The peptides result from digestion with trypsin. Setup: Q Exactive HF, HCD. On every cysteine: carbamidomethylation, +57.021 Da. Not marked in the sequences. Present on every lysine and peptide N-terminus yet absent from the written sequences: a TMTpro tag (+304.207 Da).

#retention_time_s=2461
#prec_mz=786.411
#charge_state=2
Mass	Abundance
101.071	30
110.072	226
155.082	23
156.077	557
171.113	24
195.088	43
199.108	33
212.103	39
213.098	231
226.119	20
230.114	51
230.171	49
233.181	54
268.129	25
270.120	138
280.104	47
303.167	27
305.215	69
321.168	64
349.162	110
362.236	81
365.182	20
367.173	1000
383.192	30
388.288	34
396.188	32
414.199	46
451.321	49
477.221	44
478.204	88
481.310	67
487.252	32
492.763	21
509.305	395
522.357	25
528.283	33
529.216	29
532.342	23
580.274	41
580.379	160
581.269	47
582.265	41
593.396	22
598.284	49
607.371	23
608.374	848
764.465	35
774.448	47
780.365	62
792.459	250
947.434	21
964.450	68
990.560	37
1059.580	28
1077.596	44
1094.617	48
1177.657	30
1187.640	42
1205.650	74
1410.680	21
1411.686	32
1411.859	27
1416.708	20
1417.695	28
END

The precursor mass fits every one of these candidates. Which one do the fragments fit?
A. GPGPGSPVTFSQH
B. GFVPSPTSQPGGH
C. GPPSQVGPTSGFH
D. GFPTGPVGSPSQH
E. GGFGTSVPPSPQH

Answer: B
A count of matched b and y ions gives 2 for A, 14 for B, 2 for C, 3 for D and 2 for E.

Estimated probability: 99%
Marked peaks: 156.08 (y1), 213.10 (y2), 270.12 (y3), 367.17 (y4), 582.27 (y6), 780.37 (y8), 964.45 (y10), 362.24 (b1), 509.31 (b2), 608.37 (b3), 792.46 (b5), 990.56 (b7), 1077.60 (b8), 1205.65 (b9), 195.09 (y2-H2O), 349.16 (y4-H2O), 478.20 (y5-NH3), 774.45 (b5-H2O), 1059.58 (b8-H2O), 1187.64 (b9-H2O), 481.31 (a2), 580.38 (a3), 764.47 (a5), 1177.66 (a9), 155.08 (internal PG), 171.11 (internal PT-CO), 199.11 (internal PT), 212.10 (internal PGG), 226.12 (internal QP), 383.19 (internal PSPT), 414.20 (internal PTSQ), 598.28 (internal PSPTSQ), 101.07 (Imm-Q), 110.07 (Imm-H), 305.22 (cleaved tag)